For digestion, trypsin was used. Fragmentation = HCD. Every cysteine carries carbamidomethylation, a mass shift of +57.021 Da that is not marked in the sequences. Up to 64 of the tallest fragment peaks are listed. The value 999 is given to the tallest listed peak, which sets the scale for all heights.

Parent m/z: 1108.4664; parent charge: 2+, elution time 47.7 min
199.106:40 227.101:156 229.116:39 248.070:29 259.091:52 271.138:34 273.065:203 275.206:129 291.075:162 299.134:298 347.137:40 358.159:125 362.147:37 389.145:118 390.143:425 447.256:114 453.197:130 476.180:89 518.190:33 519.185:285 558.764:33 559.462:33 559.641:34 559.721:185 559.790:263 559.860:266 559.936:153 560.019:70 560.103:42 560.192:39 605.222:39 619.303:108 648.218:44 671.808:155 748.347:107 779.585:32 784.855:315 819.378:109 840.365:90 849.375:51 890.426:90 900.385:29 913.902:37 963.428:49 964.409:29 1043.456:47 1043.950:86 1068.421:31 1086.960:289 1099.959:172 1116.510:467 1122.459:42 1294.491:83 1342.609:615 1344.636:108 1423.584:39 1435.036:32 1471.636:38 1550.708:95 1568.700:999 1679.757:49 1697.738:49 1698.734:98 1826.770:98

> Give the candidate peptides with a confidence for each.
[Carbamyl]-SCVEEPEPEPEAAEGDGDKK [very high, 99%]

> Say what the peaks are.
1568.70	y15
1342.61	y13
1116.51	y11
390.14	b3
784.86	y15 2+
519.19	b4
273.07	b2-H2O
1099.96	parent-NH3 2+
291.08	b2
227.10	int. EP
671.81	y13 2+
453.20	int. EPEP
275.21	y2
358.16	int. VEE
389.15	int. CVE
447.26	y4
819.38	y8
619.30	y6
748.35	y7
1698.73	y16 isotope
1826.77	y17
1550.71	y15-H2O
840.37	y16-H2O 2+
890.43	y9
1043.95	y19 2+ isotope
259.09	int. EE
849.38	y16 2+
1697.74	y16
1679.76	y16-H2O
963.43	y18 2+
1043.46	y19 2+
648.22	b5
199.11	int. EP-CO
229.12	int. VE
1471.64	y14
913.90	y17 2+
362.15	a3
518.19	int. CVEE
558.76	y11 2+

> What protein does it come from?
Hepatoma-derived growth factor (HDGF, P51858), residues 107 to 126.

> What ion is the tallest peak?
The annotation at m/z 1568.700 is y15, which stands for the last 15 residues (PEPEPEAAEGDGDKK), charge 1+.

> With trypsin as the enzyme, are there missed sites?
The enzyme failed to cut after K19, giving a count of 1.

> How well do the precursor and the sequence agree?
Calc. m/z 1108.4684, error -1.8 ppm.